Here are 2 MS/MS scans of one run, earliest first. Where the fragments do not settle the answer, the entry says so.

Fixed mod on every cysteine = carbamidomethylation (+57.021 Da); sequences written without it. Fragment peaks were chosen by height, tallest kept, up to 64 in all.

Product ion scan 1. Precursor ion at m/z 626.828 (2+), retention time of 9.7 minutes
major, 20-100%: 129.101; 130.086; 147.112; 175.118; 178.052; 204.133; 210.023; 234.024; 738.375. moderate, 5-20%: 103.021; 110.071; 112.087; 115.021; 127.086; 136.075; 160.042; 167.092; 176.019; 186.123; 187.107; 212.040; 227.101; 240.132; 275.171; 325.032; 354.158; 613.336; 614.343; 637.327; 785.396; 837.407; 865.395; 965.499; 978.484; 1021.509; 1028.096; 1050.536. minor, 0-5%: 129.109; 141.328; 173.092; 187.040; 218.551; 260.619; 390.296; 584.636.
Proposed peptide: unassigned

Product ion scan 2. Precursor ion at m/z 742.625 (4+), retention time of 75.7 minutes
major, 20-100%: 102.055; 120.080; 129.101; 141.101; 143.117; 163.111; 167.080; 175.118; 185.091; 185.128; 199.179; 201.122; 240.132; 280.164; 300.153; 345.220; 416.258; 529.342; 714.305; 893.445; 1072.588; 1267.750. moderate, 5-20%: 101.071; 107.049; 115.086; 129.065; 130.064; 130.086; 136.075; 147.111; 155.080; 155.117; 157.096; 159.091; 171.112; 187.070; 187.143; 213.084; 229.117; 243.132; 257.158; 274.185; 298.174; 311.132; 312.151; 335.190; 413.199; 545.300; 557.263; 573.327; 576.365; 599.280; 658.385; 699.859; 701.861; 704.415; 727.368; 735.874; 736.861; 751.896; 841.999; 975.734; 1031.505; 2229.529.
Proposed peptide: ADIAVLEEQAAAPSLWDDPEAAQKITSK
Conf.: high, 90%
Runners-up: none in contention
PTMs: none | Chemical formula: C130H207N33O46 | Protein match: Peptide chain release factor 2 (prfB, Q53915) | Protein positions: 31-58 | Species: Streptomyces coelicolor
Marked peaks: 129.101 [y1-18], 1072.588 [y10], 300.153 [b3], 893.445 [y16^2+], 102.055 [E immonium], 187.070 [b2], 159.091 [W immonium], 101.071 [Q immonium], 147.111 [y1], 576.365 [y5], 335.190 [y3], 130.086 [y1-17]

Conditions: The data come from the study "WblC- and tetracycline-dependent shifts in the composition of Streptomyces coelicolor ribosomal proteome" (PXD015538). Sample organism: Streptomyces coelicolor A3(2). YEME cultures treated with 0.25 µg/ml tetracycline for 2 h; 70S ribosomes purified by sucrose gradient, urea denatured, reduced, alkylated, trypsin digested, C18 cleaned; nanoLC C18 100 min gradient, Q Exactive HCD, label-free quantification in MaxQuant. Sample conditions: strain: A3(2); material: 70S ribosome fraction; genotype: wild type; treatment: untreated. Digestion of the proteins employed trypsin. MS2 spectra: HCD, acquired on Q Exactive.